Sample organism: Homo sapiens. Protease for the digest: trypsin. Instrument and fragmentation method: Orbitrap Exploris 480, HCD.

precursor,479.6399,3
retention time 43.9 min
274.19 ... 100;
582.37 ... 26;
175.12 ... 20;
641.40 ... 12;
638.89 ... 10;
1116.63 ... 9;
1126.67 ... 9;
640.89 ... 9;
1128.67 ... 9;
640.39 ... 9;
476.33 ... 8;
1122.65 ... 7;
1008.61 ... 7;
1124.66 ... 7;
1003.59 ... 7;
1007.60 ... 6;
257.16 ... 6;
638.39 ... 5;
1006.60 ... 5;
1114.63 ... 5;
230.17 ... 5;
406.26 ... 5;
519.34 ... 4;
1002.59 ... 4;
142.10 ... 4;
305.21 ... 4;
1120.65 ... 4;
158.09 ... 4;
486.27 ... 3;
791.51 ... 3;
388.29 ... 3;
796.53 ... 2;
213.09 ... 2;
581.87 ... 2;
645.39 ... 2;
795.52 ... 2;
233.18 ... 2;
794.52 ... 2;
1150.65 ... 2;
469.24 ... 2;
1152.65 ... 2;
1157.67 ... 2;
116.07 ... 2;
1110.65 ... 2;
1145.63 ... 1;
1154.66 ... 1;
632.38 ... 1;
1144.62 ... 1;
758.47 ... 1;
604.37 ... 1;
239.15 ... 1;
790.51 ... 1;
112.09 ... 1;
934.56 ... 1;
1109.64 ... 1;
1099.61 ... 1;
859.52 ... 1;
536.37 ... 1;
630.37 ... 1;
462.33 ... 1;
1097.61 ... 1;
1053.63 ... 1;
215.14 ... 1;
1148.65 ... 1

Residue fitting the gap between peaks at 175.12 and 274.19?
The spacing comes out at 99.07. That corresponds to valine (V), residue mass 99.07.

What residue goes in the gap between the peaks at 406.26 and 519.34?
That is a gap of 113.08, so it matches leucine or isoleucine (L/I) (residue mass 113.08).

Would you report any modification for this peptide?
Yes, it is modified: a TMTpro tag on the N-terminus and a TMTpro tag on K3.

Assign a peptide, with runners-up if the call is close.
(+304.21)-TIK(+304.21)PDVR [0.98]

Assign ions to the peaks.
112.09 is imm R-NH3 | 158.09 is y1-NH3 | 175.12 is y1 | 213.09 is int. PD | 257.16 is y2-NH3 | 274.19 is y2 | 305.21 is tag ion | 406.26 is b1 | 469.24 is y4-NH3 | 476.33 is b3++ | 486.27 is y4 | 519.34 is b2 | 582.37 is b5++ | 645.39 is int. K(+304.21)PD | 758.47 is int. IK(+304.21)PD

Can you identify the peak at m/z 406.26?
The ion b1 accounts for m/z 406.26: the first residue (T), charge 1+.